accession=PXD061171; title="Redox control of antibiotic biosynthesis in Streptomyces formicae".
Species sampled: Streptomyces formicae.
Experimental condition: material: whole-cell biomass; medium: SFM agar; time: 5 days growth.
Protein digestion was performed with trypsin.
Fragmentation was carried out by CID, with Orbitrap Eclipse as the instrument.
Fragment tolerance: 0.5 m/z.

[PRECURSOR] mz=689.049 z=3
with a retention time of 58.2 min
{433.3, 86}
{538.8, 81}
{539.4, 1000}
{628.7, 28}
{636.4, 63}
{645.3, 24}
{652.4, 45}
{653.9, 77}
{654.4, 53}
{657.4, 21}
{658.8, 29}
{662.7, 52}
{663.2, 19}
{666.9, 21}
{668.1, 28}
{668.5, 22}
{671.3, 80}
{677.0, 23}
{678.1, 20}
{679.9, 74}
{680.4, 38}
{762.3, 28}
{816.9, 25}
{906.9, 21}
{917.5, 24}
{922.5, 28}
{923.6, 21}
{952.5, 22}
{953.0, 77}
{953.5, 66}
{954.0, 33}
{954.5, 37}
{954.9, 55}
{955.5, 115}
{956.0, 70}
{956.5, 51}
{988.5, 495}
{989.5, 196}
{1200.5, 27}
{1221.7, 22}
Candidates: {"[+304.2071]-QK[+304.2071]PDPEGVLSAC[+57.0215]R": "90%"}
Modifications: a TMTpro tag on the N-terminus, a TMTpro tag on K2 and carbamidomethylation on C12
Chemical formula: C76[13C]14H151N21[15N]4O27S
Explained intensity: 58%
Backbone bonds with an ion: 4 of 12
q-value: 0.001
Source protein: Phosphoglycolate phosphatase (KY5_0709, A0A291Q2L4)
Protein positions: 144-156
Organism: Streptomyces formicae
Precursor neutral mass: 2064.125 Da
Fragment ions:
762.3  y7
988.5  y9 +PE
1200.5  y11 +PD
816.9  y12^2 +K[+304.2071]
433.3  b1 +[+304.2071]-Q
539.4  b4^2 +K[+304.2071]PD
652.4  b6^2 +PE
989.5  y9 M+1